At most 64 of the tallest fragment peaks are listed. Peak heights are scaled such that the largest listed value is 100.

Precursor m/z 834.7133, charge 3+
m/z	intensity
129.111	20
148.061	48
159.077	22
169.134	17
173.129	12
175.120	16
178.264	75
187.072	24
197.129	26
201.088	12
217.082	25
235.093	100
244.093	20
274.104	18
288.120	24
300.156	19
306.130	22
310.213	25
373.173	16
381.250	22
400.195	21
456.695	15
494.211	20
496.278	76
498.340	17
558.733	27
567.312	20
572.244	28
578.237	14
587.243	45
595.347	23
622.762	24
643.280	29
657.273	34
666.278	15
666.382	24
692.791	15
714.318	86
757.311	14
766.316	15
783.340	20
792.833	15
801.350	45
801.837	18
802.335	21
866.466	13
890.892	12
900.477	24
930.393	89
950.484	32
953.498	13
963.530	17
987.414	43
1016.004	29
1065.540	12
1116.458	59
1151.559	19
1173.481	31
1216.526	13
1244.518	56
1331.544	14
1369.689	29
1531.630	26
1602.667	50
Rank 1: RGADGDAASEGEGASAEAPVLADVASE
Confidence in the match: very strong
Chemical formula: C100H160N30O45 | Theoretical neutral mass: 2501.1154 Da | Share of listed intensity explained: 82% | Bond coverage: 16 of 26 | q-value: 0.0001 | Organism: Rhizobium etli | Observed mass: 2501.118 Da
Fragment assignments: y1 = 148.061; y2 = 235.093; y3 = 306.130; y9 = 900.477; b4 = 400.195; b6 = 572.244; b7 = 643.280; b8 = 714.318; b9 = 801.350; b10 = 930.393; b11 = 987.414; b11 2+ = 494.211; b12 = 1116.458; b12 2+ = 558.733; b13 = 1173.481; b13 2+ = 587.243; b14 = 1244.518; b14 2+ = 622.762; b15 = 1331.544; b15 2+ = 666.278; b17 = 1531.630; b17 2+ = 766.316; b18 = 1602.667; b18 2+ = 801.837; y2-H2O = 217.082; y3-H2O = 288.120; y10-H2O = 953.498; b9-H2O = 783.340; b10-H2O 2+ = 456.695; b13-H2O 2+ = 578.237; b15-H2O 2+ = 657.273; b16-H2O 2+ = 692.791; b17-H2O 2+ = 757.311; b18-H2O 2+ = 792.833; b20-H2O 2+ = 890.892; a14 = 1216.526; internal AS = 159.077; internal PV-CO = 169.134; internal AD = 187.072; internal PV = 197.129; internal AE = 201.088; internal GAD = 244.093; internal SEG = 274.104; internal LAD = 300.156; internal PVL = 310.213; internal DVAS = 373.173; internal APVL = 381.250; internal PVLAD = 496.278; internal PVLADV = 595.347; b18 2+ iso1 = 802.335

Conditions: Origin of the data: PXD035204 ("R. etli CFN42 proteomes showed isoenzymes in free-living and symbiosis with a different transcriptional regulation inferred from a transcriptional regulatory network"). The sample derives from Rhizobium etli CFN 42. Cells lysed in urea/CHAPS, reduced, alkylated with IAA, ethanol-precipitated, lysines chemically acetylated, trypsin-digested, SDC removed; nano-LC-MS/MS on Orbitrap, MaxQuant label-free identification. Recorded for this sample: strain: CFN42; material: free-living cells; setting: free-living culture; time: 6 h growth; medium: minimal medium with ammonium chloride and succinate. Digestion enzyme: trypsin. Fragmentation by HCD; spectra measured on LTQ.